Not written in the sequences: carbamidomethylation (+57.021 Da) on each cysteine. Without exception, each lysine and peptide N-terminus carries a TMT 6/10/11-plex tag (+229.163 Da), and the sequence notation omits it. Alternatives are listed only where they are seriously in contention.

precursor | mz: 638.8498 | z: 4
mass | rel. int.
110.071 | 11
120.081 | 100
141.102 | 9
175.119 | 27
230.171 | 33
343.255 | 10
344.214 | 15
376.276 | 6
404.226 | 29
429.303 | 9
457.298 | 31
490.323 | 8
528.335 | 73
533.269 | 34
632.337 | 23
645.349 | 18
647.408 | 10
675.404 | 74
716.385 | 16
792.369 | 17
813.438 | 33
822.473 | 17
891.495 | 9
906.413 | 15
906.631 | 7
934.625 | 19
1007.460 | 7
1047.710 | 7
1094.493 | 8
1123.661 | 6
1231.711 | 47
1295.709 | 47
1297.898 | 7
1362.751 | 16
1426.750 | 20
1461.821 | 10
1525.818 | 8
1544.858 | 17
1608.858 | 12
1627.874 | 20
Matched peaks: y1 +R at 175.119; y5 at 645.349; y6 +A at 716.385; y7 +P at 813.438; b1 +I at 343.255; b2 +F at 490.323; b5 +M(+15.99)EK at 1123.661; b7 +GD at 1295.709; b8 +M at 1426.750; b9 +V at 1525.818; b7-CH4SO at 1231.711; b8-CH4SO at 1362.751; b9-CH4SO at 1461.821; b10-H2O at 1608.858; imm(H) at 110.071; imm(F) at 120.081; tag ion at 230.171
Putative IDs:
- IFM(+15.99)EKGDMVTLPAGIYHR (high, 99%)
Mods: oxidation on M3
Theoretical neutral mass: 2551.3697 Da
Backbone bonds with an ion: 10 of 17
Taxon: Homo sapiens
Residues whose order the peaks leave open: M3-K5, G6-D7, T10-L11, G14-H17

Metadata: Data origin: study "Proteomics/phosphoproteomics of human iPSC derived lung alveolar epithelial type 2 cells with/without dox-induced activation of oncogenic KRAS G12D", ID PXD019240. The sample is from Homo sapiens. Sample conditions: strain: iPSC line with NKX2-1 GFP and SFTPC tdTomato reporters; material: iPSC-derived alveolar epithelial type 2 cells; genotype: doxycycline-inducible KRAS G12D in AAVS1; extract: whole proteome; tmt mix: doxycycline vs vehicle. Proteolytic enzyme: trypsin. Run on Q Exactive HF-X. The peak lists were processed by MaxQuant, which moves fragments of known charge to their 1+ m/z.